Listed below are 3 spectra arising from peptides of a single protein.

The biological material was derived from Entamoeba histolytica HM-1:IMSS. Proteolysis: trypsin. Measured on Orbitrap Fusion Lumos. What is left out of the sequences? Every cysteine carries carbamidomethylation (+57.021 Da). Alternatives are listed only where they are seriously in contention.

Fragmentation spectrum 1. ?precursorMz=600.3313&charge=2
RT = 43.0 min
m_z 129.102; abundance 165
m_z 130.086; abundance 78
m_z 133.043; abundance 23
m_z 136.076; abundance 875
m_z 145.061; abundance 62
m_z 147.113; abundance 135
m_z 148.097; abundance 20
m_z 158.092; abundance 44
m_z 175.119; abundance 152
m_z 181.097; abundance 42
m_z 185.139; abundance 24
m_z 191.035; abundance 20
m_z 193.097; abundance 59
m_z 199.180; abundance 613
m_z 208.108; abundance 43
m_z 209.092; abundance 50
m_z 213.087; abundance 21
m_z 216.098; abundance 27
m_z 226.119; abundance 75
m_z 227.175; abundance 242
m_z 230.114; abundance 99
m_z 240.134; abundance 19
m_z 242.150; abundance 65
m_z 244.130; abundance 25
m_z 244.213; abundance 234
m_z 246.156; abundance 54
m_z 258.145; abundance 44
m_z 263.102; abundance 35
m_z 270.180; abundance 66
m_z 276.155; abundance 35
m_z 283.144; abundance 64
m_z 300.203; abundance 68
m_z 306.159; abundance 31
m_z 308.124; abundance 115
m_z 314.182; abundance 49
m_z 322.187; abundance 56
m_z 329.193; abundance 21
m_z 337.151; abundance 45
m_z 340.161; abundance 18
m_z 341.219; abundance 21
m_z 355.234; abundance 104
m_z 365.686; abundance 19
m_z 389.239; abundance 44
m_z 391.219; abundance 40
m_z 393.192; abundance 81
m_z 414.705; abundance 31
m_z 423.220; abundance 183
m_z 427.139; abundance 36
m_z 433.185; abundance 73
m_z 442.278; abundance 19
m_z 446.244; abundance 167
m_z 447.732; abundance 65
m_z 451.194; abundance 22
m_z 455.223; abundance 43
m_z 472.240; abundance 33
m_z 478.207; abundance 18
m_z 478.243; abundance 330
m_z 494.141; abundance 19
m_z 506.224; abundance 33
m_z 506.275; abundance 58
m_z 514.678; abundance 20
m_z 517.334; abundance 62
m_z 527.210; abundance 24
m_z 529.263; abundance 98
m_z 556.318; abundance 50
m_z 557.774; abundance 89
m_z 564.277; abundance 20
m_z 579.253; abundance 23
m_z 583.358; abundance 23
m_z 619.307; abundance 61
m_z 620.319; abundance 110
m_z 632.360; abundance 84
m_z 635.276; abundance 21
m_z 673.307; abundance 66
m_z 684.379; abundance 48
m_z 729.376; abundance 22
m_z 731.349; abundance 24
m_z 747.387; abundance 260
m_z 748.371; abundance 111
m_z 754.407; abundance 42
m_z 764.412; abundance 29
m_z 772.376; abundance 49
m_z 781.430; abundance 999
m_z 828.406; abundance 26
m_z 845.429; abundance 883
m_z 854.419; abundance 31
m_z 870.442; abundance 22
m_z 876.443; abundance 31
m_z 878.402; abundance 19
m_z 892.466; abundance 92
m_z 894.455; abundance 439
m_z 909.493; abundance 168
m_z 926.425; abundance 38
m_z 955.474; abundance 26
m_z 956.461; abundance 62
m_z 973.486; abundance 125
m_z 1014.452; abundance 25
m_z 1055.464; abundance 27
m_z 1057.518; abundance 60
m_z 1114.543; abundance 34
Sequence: LIQPQNIM(+15.99)AR
Estimated confidence: secure, 99%
Annotation: 158.092 (y1-NH3), 175.119 (y1), 199.180 (a2), 227.175 (b2), 246.156 (y2), 329.193 (y3-CH4SO), 340.161 (internal PQN), 355.234 (b3), 391.219 (y7-CH4SO^2), 393.192 (y3), 414.705 (y7-NH3^2), 423.220 (y7^2), 442.278 (y4-CH4SO), 506.275 (y4), 556.318 (y5-CH4SO), 620.319 (y5), 684.379 (y6-CH4SO), 731.349 (y6-NH3), 748.371 (y6), 781.430 (y7-CH4SO), 828.406 (y7-NH3), 845.429 (y7), 909.493 (y8-CH4SO), 956.461 (y8-NH3), 973.486 (y8)
Likely also present: SGYFDDKLEK [z=2] - 145.061 (b2), 147.113 (y1), 276.155 (y2), 308.124 (b3), 389.239 (y3), 517.334 (y4), 632.360 (y5), 747.387 (y6), 894.455 (y7), 926.425 (b8), 1055.464 (b9), 1057.518 (y8), 1114.543 (y9)

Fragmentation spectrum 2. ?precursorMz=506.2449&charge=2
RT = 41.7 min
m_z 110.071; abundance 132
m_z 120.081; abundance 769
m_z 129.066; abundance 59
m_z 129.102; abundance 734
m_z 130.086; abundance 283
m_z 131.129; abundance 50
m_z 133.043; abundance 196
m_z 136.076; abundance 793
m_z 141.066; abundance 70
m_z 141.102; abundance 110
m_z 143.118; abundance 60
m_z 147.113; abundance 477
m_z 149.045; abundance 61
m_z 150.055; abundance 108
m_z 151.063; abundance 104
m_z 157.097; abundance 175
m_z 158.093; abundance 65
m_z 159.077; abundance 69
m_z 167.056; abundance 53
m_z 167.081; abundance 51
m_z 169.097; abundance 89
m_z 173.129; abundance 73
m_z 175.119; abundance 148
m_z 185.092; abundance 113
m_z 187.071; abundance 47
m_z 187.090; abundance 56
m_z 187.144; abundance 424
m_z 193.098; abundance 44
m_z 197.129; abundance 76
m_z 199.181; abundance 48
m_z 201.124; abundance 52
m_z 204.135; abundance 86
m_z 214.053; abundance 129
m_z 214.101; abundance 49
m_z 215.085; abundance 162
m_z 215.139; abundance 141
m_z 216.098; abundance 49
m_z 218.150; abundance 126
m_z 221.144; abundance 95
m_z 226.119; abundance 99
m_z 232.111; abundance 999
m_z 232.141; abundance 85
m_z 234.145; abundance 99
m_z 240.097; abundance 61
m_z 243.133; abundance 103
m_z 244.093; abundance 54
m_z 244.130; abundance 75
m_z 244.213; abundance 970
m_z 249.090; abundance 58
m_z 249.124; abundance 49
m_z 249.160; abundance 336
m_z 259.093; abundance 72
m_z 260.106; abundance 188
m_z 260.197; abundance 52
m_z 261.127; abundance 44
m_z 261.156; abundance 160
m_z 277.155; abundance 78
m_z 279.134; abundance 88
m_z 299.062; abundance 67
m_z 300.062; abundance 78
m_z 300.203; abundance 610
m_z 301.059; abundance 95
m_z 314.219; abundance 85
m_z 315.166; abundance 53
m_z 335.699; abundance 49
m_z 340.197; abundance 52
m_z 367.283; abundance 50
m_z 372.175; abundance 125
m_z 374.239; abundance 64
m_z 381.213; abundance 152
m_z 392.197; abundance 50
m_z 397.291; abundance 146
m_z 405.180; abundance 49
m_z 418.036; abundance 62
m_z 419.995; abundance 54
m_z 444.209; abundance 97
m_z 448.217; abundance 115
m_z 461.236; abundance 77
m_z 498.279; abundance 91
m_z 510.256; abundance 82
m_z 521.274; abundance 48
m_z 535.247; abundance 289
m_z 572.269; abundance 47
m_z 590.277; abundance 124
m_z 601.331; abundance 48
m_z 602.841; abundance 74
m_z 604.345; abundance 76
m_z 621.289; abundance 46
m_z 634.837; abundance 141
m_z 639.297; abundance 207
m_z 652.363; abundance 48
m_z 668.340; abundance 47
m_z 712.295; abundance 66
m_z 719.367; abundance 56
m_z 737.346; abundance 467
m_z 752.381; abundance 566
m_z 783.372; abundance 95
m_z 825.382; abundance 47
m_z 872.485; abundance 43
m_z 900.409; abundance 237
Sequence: CVIEEYAK
Estimated confidence: secure, 99%
Annotation: 129.102 (y1-H2O), 130.086 (y1-NH3), 133.043 (a1), 136.076 (imm(Y)), 147.113 (y1), 201.124 (y2-NH3), 218.150 (y2), 232.111 (a2), 260.106 (b2), 372.175 (internal IEE), 381.213 (y3), 510.256 (y4), 621.289 (y5-H2O), 639.297 (y5), 752.381 (y6)

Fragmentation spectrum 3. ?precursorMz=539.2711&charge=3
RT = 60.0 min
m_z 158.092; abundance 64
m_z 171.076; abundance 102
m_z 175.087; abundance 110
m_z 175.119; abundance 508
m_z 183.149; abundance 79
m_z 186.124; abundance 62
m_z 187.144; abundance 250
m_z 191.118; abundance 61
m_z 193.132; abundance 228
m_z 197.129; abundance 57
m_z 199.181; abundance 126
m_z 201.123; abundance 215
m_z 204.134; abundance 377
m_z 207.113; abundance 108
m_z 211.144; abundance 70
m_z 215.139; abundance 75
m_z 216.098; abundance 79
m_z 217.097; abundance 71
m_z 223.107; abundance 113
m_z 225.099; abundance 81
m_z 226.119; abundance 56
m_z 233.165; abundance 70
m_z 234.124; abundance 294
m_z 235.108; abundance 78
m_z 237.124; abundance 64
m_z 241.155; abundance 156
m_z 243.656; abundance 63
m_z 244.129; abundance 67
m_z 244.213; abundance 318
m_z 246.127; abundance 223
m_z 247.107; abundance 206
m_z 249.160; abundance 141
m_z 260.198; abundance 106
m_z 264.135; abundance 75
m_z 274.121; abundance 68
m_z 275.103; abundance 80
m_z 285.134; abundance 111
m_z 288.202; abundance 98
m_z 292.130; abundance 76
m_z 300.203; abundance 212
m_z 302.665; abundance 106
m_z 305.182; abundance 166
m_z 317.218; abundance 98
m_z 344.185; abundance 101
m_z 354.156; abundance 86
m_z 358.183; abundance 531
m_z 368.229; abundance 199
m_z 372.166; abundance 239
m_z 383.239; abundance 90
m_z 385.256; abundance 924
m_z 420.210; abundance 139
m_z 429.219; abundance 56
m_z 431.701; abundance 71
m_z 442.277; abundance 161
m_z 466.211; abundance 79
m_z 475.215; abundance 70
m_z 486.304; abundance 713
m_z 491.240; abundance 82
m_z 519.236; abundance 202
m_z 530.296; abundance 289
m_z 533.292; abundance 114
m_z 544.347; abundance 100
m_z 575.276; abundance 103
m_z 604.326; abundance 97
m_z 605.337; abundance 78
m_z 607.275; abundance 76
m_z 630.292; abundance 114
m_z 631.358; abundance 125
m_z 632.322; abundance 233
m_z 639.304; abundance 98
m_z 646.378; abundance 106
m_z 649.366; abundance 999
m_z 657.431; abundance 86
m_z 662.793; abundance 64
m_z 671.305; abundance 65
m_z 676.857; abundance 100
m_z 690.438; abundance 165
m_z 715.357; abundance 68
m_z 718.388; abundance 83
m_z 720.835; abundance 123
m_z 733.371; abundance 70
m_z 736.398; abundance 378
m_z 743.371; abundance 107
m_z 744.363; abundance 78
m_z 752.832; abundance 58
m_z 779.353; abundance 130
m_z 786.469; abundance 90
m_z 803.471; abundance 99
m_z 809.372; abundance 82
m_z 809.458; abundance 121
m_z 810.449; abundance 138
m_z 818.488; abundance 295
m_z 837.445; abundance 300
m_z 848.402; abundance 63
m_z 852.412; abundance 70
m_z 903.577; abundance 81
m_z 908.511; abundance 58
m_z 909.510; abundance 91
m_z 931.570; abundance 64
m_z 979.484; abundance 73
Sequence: FSHFLM(+15.99)TSYTPLR
Estimated confidence: secure, 99%
Annotation: 158.092 (y1-NH3), 175.119 (y1), 193.132 (y3^2), 207.113 (a2), 217.097 (b2-H2O), 235.108 (b2), 243.656 (y4^2), 288.202 (y2), 354.156 (b3-H2O), 368.229 (y3-NH3), 372.166 (b3), 385.256 (y3), 431.701 (b7-H2O^2), 475.215 (b8-H2O^2), 486.304 (y4), 491.240 (a4), 519.236 (b4), 604.326 (a5), 607.275 (b10-H2O^2), 631.358 (y5-H2O), 632.322 (b5), 649.366 (y5), 715.357 (b6-CH4SO), 718.388 (y6-H2O), 736.398 (y6), 779.353 (b6), 837.445 (y7)
Likely also present: NFAEDKVYLLDTGK [z=3] - 204.134 (y2), 305.182 (y3), 420.210 (y4), 533.292 (y5), 646.378 (y6), 908.511 (y8)

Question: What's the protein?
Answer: Tubulin gamma chain (G-TUB, P54401).

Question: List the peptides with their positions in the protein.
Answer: FSHFLMTSYTPLR (260-272), LIQPQNIMAR (290-299), CVIEEYAK (418-425).

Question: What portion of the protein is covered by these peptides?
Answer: 7%, that is 31 of 452 residues.